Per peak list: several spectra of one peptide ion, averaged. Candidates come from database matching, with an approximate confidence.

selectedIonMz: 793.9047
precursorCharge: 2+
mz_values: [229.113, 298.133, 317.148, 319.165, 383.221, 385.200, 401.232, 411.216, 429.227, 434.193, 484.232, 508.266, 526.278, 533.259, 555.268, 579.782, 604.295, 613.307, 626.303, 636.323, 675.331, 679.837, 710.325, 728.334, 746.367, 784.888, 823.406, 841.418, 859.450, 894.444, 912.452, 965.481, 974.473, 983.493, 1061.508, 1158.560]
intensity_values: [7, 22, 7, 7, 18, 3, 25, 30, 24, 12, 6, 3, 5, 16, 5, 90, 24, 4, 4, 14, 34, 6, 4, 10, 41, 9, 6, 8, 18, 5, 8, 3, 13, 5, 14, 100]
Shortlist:
1) LDSLPSDLAAAVDSGR (prob. 99%)
Chemical formula: C66H111N19O26
Calculated monoisotopic mass: 1585.7948 Da
Intensity explained: 95%
Bonds covered: 12 of 15
Residues whose order the peaks leave open: L1-D2, S14-R16
Fragment ions: {"229.113": "b(2)", "298.133": "b(3)-H2O", "319.165": "y(3)", "385.200": "int(SLPS)", "401.232": "a(4)", "411.216": "b(4)-H2O", "429.227": "b(4)", "434.193": "y(4)", "484.232": "int(PSDLA)", "508.266": "b(5)-H2O", "526.278": "b(5)", "533.259": "y(5)", "555.268": "int(PSDLAA)", "579.782": "y(12)^2", "604.295": "y(6)", "613.307": "b(6)", "636.323": "y(13)^2", "675.331": "y(7)", "679.837": "y(14)^2", "710.325": "b(7)-H2O", "728.334": "b(7)", "746.367": "y(8)", "784.888": "p-H2O^2", "823.406": "b(8)-H2O", "841.418": "b(8)", "859.450": "y(9)", "894.444": "b(9)-H2O", "912.452": "b(9)", "965.481": "b(10)-H2O", "974.473": "y(10)", "983.493": "b(10)", "1061.508": "y(11)", "1158.560": "y(12)"}

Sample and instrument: The sample comes from Zea mays. Fragmentation was carried out by CID.